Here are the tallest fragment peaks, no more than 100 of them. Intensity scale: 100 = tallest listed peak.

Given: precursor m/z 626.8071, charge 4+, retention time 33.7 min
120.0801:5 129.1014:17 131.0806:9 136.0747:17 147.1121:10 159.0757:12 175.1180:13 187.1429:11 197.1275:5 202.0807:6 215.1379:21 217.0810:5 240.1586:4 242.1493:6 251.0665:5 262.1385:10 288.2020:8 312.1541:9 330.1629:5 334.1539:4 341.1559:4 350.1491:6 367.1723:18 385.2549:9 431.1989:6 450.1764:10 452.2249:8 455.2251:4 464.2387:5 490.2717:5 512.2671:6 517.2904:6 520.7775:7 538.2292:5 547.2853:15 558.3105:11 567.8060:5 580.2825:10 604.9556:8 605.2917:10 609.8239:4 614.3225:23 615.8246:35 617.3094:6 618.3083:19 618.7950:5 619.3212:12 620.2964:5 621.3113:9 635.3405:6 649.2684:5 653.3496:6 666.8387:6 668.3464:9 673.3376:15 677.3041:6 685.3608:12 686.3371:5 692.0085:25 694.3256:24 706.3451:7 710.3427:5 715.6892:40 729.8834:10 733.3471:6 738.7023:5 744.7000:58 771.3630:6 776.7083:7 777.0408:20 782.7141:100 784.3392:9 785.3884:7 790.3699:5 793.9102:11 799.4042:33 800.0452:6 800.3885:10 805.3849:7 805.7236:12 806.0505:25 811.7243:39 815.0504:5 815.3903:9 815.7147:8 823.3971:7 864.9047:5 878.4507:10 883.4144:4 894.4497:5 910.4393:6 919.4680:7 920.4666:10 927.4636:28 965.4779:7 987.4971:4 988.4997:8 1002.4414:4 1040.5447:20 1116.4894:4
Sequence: ASNSASREDQLDDRLIDENTVR, very strong, 99%
Modified residues: none
Formula: C99H166N34O42
Monoisotopic mass: 2503.1899 Da
Error: +3.8 ppm
Cleavages seen: 12 of 21
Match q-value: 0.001
Protein match: RNA polymerase-associated protein LEO1 (LEO1, P38439)
Taxon: Saccharomyces cerevisiae
Residues whose order the peaks leave open: S6-D9, R14-I16, D17-V21
Annotation: 175.12 is y1, 733.35 is y6, 558.31 is y9++, 615.82 is y10++, 673.34 is y11++, 729.88 is y12++, 793.91 is y13++, 692.01 is y17+++, 715.69 is y18+++, 744.70 is y19+++, 782.71 is y20+++, 811.72 is y21+++, 159.08 is b2, 785.39 is y13-NH3++, 131.08 is a2

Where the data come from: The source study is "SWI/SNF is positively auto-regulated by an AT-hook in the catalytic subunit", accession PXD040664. Organism: Saccharomyces cerevisiae. The sample: material: purified SWI/SNF complex bound to nucleosomes; treatment: BS3 crosslinking; dose: 115 uM BS3; time: 2 h crosslinking. The digest was prepared with trypsin. How were the spectra acquired? On LTQ Orbitrap Elite, using HCD.